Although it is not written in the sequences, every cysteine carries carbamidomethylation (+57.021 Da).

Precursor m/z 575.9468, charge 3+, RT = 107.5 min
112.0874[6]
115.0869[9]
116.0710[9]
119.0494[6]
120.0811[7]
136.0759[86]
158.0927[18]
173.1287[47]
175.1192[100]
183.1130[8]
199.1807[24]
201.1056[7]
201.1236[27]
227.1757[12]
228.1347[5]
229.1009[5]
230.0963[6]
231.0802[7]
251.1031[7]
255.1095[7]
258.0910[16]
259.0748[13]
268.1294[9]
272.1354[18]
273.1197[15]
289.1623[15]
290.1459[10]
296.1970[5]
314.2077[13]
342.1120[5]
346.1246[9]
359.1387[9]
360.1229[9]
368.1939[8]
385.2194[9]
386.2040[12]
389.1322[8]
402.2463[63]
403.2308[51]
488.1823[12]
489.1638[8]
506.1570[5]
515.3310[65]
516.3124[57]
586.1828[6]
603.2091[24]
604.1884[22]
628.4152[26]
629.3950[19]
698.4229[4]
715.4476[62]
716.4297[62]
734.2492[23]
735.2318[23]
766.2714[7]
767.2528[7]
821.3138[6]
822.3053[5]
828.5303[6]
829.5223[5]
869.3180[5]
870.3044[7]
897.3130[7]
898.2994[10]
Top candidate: MPCTEDYLSLILN(deam)R (about even); else MPCTEDYLSLILNR at M+1 (less likely)
Deamidation and a 13C precursor both add about 1 Da.
Labelled peaks, taking the likeliest candidate: 175.1192 -> y1 | 290.1459 -> y2 | 403.2308 -> y3 | 516.3124 -> y4 | 629.3950 -> y5 | 716.4297 -> y6 | 829.5223 -> y7 | 229.1009 -> b2 | 389.1322 -> b3 | 734.2492 -> b6 | 897.3130 -> b7 | 158.0927 -> y1-NH3 | 272.1354 -> y2-H2O | 273.1197 -> y2-NH3 | 385.2194 -> y3-H2O | 386.2040 -> y3-NH3 | 698.4229 -> y6-H2O | 201.1056 -> a2 | 869.3180 -> a7 | 173.1287 -> int LS-CO | 183.1130 -> int LS-H2O | 199.1807 -> int LI-CO | 201.1236 -> int LS | 227.1757 -> int LI | 230.0963 -> int PC-CO | 258.0910 -> int PC | 296.1970 -> int LSL-H2O | 314.2077 -> int LSL | 346.1246 -> int TED | 359.1387 -> int PCT | 488.1823 -> int PCTE | 506.1570 -> int CTED | 603.2091 -> int PCTED | 766.2714 -> int PCTEDY | 112.0874 -> immonium R-NH3 | 136.0759 -> immonium Y

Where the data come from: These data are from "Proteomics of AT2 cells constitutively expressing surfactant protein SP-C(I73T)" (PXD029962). The sample under study is from Mus musculus. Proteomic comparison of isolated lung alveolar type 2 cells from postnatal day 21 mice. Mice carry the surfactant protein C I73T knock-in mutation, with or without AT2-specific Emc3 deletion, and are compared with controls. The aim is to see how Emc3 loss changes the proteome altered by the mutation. Conditions of this sample: strain: C57BL/6J; material: isolated lung alveolar type 2 cells; genotype: Sftpc I73T knock-in (I73T/CreERT). Enzyme: trypsin. Fragmentation by HCD; spectra measured on Q Exactive HF.